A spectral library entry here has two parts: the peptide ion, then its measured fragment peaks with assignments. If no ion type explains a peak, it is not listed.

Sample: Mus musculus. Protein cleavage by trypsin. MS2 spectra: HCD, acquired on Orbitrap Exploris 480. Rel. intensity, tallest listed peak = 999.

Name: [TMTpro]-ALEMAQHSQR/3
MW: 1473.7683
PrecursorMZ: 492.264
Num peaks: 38
158.093 40 y1-NH3
175.120 229 y1
216.099 40 internal SQ
225.099 40 internal HS
255.134 33 y4-H2O++
264.139 169 y4++
286.152 31 y2-NH3
303.179 57 y2
305.215 120 intact tag
319.163 50 y5-H2O++
319.655 66 y5-NH3++
348.258 56 a1
363.687 33 y6++
373.185 36 y3-NH3
376.253 416 b1
390.211 388 y3
429.208 37 y7++
461.343 49 a2
489.338 453 b2
509.260 33 y4-H2O
510.244 84 y4-NH3
527.271 509 y4
590.386 77 a3
618.381 999 b3
637.318 42 y5-H2O
638.302 158 y5-NH3
655.330 313 y5
709.340 77 y6-NH3
721.427 47 a4
726.367 337 y6
749.422 307 b4
820.460 141 b5
840.380 44 y7-NH3
857.409 165 y7
948.520 52 b6
968.442 30 y8-H2O
986.453 101 y8
1099.535 107 y9
ID confidence: firm, 99%

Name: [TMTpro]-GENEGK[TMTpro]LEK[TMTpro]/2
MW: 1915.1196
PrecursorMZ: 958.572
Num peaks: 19
305.216 640 intact tag
362.237 185 b1
451.322 999 y1
491.281 385 b2
580.365 550 y2
605.325 243 b3
612.350 170 b6++
693.450 513 y3
733.414 410 b8++
734.367 677 b4
949.570 146 prec-H2O++
950.063 508 prec-NH3++
1182.778 554 y5
1195.700 368 a6
1223.689 682 b6
1311.819 168 y6
1336.777 474 b7
1425.863 241 y7
1465.826 699 b8
ID confidence: firm, 99%

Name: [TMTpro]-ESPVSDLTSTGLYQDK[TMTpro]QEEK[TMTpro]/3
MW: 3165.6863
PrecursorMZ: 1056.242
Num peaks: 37
136.076 118 imm. Y
305.216 571 intact tag
399.189 172 internal PVSD
406.264 168 a1
434.259 977 b1
451.322 796 y1
493.296 204 a2
521.292 910 b2
580.366 395 y2
635.390 590 y5++
689.419 248 a4
692.904 110 y6++
709.408 323 y3
717.414 588 b4
756.936 97 y7++
804.446 234 b5
837.468 303 y4
919.474 999 b6
1032.559 375 b7
1050.574 138 prec-NH3+++
1050.904 307 prec-NH3+++ isotope
1124.628 99 y14++
1125.126 212 y14++ isotope
1133.607 269 b8
1220.640 140 b9
1269.774 252 y5
1321.691 95 b10
1323.712 92 y18++
1324.218 209 y18++ isotope
1378.712 146 b11
1384.800 180 y6
1491.793 165 b12
1492.799 170 b12 isotope
1512.865 136 y7
1513.866 150 y7 isotope
1675.937 122 y8
1676.927 142 y8 isotope
ID confidence: firm, 99%

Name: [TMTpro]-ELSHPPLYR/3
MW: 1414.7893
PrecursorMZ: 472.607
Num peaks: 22
136.076 82 imm. Y
158.093 66 y1-NH3
175.120 317 y1
225.099 82 internal SH
235.120 64 internal HP
274.665 161 y4++
305.216 207 intact tag
321.157 140 y2-NH3
323.191 93 y5++
338.184 87 y2
406.263 103 a1
434.259 370 b1
451.269 206 y3
547.342 393 b2
548.321 999 y4
606.382 118 a3
616.365 352 b3-H2O
628.348 94 y5-NH3
634.376 776 b3
645.374 992 y5
771.436 60 b4
782.433 141 y6
ID confidence: firm, 99%